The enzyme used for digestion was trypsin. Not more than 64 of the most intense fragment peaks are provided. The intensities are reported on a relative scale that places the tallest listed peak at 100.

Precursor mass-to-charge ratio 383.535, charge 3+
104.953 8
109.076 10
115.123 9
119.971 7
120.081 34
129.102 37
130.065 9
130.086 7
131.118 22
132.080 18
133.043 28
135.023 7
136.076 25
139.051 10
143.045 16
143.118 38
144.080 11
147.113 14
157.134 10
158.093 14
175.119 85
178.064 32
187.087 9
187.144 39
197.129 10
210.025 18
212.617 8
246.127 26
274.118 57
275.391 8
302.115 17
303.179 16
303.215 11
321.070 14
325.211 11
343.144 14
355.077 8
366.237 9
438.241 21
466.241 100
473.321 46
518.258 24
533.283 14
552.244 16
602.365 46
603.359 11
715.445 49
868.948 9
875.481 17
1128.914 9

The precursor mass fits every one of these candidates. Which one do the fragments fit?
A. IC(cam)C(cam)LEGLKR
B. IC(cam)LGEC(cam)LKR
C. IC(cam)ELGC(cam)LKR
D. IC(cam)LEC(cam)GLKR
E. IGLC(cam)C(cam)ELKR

Candidate A, IC(cam)C(cam)LEGLKR.

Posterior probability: 99%
Fragment matches: 175.119 [y1]; 303.215 [y2]; 473.321 [y4]; 602.365 [y5]; 715.445 [y6]; 875.481 [y7]; 438.241 [y7(2+)]; 518.258 [y8(2+)]; 274.118 [b2]; 158.093 [y1-17]; 246.127 [a2]; 133.043 [Imm-C(cam)]